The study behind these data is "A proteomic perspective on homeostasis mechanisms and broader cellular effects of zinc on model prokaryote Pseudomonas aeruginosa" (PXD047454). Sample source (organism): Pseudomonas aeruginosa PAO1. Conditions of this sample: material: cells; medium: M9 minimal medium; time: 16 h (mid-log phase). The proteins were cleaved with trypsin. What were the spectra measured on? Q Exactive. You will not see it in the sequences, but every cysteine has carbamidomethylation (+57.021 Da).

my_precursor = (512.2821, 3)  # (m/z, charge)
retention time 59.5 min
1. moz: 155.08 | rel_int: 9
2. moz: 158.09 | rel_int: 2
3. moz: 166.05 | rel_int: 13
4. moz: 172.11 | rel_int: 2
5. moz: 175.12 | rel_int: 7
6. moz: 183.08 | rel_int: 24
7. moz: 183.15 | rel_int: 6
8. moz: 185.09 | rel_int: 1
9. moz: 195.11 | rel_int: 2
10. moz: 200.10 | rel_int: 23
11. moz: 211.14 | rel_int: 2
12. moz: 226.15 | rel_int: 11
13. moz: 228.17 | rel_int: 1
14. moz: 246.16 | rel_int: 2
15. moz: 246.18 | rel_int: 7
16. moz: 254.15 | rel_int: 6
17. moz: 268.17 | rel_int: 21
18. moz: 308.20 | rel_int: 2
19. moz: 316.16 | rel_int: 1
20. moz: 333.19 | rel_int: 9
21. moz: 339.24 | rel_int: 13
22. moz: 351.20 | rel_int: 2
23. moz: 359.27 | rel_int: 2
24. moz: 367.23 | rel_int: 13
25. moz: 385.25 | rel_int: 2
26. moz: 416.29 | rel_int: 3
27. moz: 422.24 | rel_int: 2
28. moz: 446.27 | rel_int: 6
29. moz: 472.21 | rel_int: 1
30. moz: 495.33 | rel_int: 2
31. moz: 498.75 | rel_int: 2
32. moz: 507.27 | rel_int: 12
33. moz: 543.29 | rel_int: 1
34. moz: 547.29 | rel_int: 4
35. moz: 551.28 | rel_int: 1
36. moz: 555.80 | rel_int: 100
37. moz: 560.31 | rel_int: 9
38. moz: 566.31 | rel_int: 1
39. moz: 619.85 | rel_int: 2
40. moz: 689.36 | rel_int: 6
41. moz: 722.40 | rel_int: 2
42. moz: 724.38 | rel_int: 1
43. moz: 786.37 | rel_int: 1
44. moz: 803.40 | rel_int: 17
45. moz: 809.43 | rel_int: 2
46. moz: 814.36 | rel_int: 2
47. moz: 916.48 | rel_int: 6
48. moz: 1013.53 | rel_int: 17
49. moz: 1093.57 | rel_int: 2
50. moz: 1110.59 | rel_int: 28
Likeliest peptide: AQPKPPINENISAR
Estimated probability: 99%
Modified residues: none
Chemical formula: C66H111N21O21
Monoisotopic mass: 1533.8263 Da
Mass error: -1.2 ppm
Explained intensity: 75%
Backbone bonds with an ion: 12 of 13
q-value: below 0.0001
From protein: Translation initiation factor IF-3 (infC, Q9I0A0)
Organism: Pseudomonas aeruginosa
Precursor neutral mass: 1533.824 Da
Order not shown by the fragments: A1-Q2
Labelled peaks: 555.80 y10^2, 1110.59 y10, 183.08 b2-NH3, 200.10 b2, 1013.53 y9, 803.40 y7, 507.27 y9^2, 226.15 int. PK, 333.19 y3, 560.31 y5, 175.12 y1, 689.36 y6, 183.15 int. PI-CO, 446.27 y4, 916.48 y8, 547.29 y10-NH3^2, 1093.57 y10-NH3, 172.11 a2, 308.20 int. PPI, 211.14 int. PI, 422.24 int. PPIN, 195.11 int. PP, 246.16 y2, 619.85 y11^2, 158.09 y1-NH3, 498.75 y9-NH3^2, 551.28 int. PPINE, 786.37 y7-NH3, 316.16 y3-NH3, 543.29 y5-NH3